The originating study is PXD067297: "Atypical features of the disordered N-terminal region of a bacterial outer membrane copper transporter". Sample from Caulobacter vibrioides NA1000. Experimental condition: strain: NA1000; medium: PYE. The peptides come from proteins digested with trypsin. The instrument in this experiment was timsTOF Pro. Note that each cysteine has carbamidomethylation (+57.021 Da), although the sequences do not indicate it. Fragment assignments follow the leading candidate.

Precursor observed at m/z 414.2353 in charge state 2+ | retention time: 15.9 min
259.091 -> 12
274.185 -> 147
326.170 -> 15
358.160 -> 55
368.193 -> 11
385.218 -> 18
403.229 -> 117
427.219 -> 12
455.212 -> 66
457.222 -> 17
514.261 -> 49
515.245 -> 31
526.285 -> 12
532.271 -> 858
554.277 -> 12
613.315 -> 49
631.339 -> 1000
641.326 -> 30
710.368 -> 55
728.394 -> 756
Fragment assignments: 274.185 -> y2 | 403.229 -> y3 | 532.271 -> y4 | 631.339 -> y5 | 728.394 -> y6 | 554.277 -> b5 | 385.218 -> y3-H2O | 514.261 -> y4-H2O | 515.245 -> y4-NH3 | 526.285 -> a5 | 259.091 -> internal EE | 326.170 -> internal PVE | 358.160 -> internal VEE | 455.212 -> internal PVEE
Plausible peptides:
- VPVEEVR (prob. 99%)
Molecular formula: C36H62N10O12 | Monoisotopic mass: 826.4549 Da | Precursor mass error: +1.4 ppm | Explained intensity: 95% | Bonds covered: 5 of 6 | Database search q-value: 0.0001 | Protein match: Succinyl-diaminopimelate desuccinylase (dapE, B8GYE7) | Protein positions: 362-368 | Organism: Caulobacter vibrioides | Stretches of unproven order: V6-R7